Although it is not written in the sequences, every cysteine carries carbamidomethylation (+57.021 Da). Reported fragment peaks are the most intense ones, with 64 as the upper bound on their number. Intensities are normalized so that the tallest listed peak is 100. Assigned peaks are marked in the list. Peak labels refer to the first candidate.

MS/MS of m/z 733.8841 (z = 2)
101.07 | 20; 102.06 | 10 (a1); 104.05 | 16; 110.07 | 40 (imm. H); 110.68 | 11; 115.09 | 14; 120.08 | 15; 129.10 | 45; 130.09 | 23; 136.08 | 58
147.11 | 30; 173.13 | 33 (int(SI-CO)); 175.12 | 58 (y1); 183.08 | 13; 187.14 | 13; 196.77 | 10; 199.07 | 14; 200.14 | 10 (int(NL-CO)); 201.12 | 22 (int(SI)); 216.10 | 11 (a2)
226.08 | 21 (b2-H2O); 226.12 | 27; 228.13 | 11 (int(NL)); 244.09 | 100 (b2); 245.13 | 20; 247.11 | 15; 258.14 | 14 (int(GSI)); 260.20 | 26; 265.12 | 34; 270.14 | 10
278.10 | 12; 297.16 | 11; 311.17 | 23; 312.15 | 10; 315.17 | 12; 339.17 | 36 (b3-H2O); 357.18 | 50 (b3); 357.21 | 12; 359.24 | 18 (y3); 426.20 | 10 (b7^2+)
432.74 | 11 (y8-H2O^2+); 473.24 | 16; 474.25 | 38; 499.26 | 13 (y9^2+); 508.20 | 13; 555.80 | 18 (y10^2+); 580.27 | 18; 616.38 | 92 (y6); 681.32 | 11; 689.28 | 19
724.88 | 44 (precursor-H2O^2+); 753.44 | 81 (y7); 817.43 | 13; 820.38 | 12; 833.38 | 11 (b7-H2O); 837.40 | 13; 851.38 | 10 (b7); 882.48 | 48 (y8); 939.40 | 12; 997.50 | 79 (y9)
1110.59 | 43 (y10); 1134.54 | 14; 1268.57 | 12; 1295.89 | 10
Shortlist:
* ENLLDEHGSIALR: very strong, 99%
Mods: none; From protein: Spectrin alpha chain, non-erythrocytic 1 (sptan1, A0A8C4ER16); Species: Dicentrarchus labrax; Observed mass: 1465.754 Da; Order taken from the database: E1-N2, G8-I10, A11-L12

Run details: The biological source of the sample is Dicentrarchus labrax. Sample details: material: liver; time: 85 days of feeding. The enzyme used for digestion was trypsin. Instrument = Q Exactive.